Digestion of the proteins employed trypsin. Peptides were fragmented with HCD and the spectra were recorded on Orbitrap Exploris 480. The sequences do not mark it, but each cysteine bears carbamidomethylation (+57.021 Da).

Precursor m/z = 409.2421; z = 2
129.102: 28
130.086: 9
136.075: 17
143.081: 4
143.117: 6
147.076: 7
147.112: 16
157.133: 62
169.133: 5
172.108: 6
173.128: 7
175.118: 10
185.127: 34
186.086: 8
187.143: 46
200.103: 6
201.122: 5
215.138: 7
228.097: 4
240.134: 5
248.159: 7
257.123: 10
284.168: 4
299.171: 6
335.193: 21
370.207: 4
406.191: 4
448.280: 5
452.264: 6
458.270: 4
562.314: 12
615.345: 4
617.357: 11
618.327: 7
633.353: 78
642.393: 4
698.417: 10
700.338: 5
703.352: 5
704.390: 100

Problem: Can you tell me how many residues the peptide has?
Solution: The peptide is 8 residues long.

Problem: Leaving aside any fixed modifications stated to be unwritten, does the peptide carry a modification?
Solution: No modifications to list.

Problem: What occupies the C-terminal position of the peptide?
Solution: It is lysine (K).

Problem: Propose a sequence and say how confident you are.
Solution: IAANLSTK, 99%

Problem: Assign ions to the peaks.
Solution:
m/z 704.390: y7
m/z 633.353: y6
m/z 157.133: a2
m/z 185.127: b2
m/z 129.102: y1-H2O
m/z 335.193: y3
m/z 147.112: y1
m/z 562.314: y5
m/z 257.123: internal-AAN
m/z 130.086: y1-NH3
m/z 186.086: internal-AN
m/z 173.128: internal-LS-CO
m/z 248.159: y2
m/z 299.171: internal-ANL
m/z 201.122: internal-LS
m/z 143.081: internal-AA
m/z 615.345: y6-H2O
m/z 370.207: b4

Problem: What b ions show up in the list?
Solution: b2 and b4.